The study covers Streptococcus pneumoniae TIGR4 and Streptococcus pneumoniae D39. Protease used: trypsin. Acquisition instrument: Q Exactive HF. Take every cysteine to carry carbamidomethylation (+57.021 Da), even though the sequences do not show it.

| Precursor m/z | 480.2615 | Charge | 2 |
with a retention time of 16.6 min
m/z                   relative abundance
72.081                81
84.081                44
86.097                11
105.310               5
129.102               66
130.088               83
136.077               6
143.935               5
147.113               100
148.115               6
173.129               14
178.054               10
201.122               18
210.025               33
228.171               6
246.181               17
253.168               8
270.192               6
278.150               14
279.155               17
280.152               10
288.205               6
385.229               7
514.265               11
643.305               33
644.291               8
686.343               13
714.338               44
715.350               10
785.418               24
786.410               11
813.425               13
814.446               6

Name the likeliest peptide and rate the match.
{"LRDEEAVK": "very high, 99%"}

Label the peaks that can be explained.
72.081  immonium V
84.081  immonium K-NH3
86.097  immonium L/I
129.102  y1-H2O
130.088  y1-NH3
147.113  y1
148.115  y1 isotope
228.171  y2-H2O
246.181  y2
253.168  b2-NH3
270.192  b2
279.155  y5-H2O^2
514.265  b4
643.305  b5
686.343  a6
714.338  b6
785.418  a7
813.425  b7

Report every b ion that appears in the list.
b2, b4, b5, b6 and b7.

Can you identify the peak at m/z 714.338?
The ion b6 gives the peak at m/z 714.338; it corresponds to the first 6 residues (LRDEEA), charge 1+.